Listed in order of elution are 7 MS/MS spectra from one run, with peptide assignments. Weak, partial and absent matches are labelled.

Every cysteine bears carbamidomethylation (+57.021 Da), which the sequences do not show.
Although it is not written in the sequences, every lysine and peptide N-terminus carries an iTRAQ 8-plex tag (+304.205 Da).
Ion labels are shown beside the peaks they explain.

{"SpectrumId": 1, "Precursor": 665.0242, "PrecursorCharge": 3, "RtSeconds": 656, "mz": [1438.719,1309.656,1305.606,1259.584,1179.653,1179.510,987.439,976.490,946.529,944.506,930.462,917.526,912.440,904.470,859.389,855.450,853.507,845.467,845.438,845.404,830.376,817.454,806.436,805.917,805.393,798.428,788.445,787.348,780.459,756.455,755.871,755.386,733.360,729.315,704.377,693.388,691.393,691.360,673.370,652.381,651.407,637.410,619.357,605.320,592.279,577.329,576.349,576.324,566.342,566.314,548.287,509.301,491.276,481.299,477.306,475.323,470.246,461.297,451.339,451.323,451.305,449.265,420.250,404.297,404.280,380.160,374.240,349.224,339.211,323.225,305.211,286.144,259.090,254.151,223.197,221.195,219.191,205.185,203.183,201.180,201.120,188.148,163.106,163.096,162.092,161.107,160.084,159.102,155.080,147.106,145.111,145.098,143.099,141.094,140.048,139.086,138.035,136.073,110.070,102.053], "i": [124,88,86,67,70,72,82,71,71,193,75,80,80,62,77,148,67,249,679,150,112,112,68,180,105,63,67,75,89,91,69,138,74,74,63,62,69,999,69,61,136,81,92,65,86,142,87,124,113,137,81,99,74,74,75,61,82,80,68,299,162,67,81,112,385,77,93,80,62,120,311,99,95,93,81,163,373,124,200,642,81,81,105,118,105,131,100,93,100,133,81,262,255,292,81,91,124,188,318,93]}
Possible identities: unknown
Neutral mass: 1992.051 Da

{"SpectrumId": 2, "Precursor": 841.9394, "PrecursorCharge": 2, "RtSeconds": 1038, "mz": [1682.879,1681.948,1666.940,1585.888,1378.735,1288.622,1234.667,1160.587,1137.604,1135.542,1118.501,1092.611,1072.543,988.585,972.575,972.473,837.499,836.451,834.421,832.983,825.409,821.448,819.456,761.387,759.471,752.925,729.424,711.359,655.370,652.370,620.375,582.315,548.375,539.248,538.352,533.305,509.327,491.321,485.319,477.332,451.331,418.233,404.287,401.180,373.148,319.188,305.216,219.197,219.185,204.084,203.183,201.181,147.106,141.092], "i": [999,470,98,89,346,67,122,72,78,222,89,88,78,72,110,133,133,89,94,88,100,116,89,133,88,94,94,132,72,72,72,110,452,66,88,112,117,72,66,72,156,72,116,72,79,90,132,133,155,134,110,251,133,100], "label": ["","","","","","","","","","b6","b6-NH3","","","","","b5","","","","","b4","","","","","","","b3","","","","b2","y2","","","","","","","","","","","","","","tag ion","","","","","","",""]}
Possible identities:
  NYENFYPK - moderate, 75%
  something unlisted - very weak, 25%
Neutral mass: 1681.864 Da

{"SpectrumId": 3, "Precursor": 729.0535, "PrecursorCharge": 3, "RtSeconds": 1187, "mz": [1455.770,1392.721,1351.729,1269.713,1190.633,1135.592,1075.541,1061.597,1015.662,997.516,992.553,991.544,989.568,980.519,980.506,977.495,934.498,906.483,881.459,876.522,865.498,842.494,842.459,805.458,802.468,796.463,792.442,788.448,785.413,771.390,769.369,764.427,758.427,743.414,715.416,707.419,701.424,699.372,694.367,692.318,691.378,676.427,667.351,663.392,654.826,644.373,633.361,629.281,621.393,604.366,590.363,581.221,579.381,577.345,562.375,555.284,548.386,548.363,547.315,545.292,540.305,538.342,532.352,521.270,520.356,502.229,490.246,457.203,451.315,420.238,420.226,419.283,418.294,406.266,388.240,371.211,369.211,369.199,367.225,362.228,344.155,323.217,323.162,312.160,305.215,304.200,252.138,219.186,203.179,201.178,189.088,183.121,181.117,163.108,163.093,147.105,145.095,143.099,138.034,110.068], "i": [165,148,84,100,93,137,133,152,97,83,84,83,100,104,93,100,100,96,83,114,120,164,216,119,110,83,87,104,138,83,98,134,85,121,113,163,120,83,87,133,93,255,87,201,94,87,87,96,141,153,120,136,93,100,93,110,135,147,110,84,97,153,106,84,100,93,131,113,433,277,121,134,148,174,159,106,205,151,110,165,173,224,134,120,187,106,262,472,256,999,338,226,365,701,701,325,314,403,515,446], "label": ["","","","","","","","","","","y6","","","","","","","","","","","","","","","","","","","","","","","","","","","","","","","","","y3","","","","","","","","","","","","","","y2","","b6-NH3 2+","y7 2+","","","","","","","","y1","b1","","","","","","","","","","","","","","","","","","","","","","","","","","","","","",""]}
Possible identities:
  DRVRQM(ox)SLTDDPK - weak, 40%
  something unlisted - weak, 60%
Neutral mass: 2184.139 Da

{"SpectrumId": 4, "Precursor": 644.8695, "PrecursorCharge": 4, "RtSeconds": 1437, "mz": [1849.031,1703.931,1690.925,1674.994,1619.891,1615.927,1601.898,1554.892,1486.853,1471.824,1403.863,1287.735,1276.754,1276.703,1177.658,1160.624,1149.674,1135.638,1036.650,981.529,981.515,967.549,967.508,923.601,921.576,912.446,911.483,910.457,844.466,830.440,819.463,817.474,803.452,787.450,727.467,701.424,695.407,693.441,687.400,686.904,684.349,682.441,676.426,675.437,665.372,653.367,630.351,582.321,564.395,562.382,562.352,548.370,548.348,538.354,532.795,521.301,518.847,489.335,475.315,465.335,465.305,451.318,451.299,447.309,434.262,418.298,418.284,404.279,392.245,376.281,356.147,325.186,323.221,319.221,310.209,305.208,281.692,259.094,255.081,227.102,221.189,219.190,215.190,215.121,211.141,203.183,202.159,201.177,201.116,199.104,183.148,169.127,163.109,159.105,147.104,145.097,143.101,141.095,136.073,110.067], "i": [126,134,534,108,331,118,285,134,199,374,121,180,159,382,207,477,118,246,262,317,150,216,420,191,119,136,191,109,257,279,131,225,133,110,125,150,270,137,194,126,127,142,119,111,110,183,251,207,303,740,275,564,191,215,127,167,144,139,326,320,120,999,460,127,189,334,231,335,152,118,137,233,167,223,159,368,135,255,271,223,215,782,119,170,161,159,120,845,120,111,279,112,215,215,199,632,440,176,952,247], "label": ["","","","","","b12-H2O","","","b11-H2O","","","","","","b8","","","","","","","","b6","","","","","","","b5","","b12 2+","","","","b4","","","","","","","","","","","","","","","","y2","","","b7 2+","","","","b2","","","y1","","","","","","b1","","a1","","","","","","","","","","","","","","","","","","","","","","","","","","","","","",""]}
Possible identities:
  VAPEEHPILLTEAPLNPK - very strong, 99%
Error: -13.4 ppm
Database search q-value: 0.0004
Neutral mass: 2575.449 Da
Residues whose order the peaks leave open: P3-E4, L9-E12, A13-N16

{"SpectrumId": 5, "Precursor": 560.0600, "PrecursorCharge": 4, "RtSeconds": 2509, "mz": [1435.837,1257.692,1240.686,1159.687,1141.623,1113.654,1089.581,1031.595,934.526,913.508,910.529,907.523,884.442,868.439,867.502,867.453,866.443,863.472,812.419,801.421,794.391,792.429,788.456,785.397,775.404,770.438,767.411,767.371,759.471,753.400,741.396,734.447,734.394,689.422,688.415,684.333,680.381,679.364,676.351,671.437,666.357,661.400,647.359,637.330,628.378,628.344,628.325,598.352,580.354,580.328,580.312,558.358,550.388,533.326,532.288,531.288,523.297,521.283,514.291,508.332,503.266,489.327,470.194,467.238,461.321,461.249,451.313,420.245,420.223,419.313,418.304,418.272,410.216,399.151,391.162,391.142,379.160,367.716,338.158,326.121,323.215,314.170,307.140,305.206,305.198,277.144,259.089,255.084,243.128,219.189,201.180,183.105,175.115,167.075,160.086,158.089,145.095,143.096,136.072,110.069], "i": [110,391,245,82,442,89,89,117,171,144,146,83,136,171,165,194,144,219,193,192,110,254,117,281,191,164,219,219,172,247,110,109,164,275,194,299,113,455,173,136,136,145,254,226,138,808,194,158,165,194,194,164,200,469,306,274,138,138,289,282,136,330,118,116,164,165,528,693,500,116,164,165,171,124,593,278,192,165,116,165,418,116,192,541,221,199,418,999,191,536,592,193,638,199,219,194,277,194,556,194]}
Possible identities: none found
Neutral mass: 2236.211 Da

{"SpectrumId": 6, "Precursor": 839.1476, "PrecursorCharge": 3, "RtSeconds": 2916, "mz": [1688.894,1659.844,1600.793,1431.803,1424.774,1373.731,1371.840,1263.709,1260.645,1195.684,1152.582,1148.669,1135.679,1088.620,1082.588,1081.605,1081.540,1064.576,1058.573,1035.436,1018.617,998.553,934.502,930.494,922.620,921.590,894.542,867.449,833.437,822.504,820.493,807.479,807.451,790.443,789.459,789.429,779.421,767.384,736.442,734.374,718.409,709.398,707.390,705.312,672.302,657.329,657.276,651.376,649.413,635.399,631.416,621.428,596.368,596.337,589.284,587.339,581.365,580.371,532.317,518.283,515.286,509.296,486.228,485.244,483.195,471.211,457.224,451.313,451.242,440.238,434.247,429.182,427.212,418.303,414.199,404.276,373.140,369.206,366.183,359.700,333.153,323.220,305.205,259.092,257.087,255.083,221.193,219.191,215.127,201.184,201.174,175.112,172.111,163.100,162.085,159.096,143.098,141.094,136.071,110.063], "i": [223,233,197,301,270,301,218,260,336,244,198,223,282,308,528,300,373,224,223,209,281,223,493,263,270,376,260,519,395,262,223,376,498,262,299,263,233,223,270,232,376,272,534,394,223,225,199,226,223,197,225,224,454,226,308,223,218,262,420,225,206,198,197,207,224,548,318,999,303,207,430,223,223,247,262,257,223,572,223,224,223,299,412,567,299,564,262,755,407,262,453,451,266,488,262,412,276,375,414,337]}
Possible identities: no confident match
Neutral mass: 2514.421 Da

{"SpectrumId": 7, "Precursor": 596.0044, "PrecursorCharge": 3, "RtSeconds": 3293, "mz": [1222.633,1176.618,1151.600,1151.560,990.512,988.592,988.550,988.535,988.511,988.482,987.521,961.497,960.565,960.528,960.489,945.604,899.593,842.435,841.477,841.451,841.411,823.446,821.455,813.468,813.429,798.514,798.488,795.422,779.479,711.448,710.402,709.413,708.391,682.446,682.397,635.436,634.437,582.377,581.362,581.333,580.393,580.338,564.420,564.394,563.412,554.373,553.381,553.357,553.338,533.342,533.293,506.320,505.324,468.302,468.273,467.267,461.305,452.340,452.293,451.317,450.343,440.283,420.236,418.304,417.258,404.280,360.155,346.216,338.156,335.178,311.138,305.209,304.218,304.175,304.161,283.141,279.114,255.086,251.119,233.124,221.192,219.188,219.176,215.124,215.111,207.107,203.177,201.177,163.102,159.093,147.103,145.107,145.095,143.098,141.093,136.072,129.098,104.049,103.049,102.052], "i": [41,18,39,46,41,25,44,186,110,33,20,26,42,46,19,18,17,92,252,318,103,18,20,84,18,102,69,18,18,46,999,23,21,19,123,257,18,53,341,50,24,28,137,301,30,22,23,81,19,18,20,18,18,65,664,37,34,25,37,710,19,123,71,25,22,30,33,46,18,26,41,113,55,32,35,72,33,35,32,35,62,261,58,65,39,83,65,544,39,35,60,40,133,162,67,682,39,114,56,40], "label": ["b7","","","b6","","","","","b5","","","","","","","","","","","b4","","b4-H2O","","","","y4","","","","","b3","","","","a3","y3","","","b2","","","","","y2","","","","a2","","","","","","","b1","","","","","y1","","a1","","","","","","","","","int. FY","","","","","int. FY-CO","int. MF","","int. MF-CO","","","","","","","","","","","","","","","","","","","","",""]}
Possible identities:
  YLEMFYALK - very strong, 99%
Error: -4.6 ppm
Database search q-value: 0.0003
Neutral mass: 1784.991 Da
Residues whose order the peaks leave open: none

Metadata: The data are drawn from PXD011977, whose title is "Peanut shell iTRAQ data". The specimen is from Arachis hypogaea. Proteomic identification and quantitation of peanut shells under different treatment conditions. Samples were iTRAQ-labelled, pooled into two multiplexed sets, and each set was separated into high-pH reversed-phase fractions analysed by LC-MS/MS. Sample conditions: run type: fraction series; material: shell; extract: high-pH reversed-phase peptide fraction; itraq channels: mixed treatment conditions. Digest: trypsin. MS/MS acquired on TripleTOF 5600.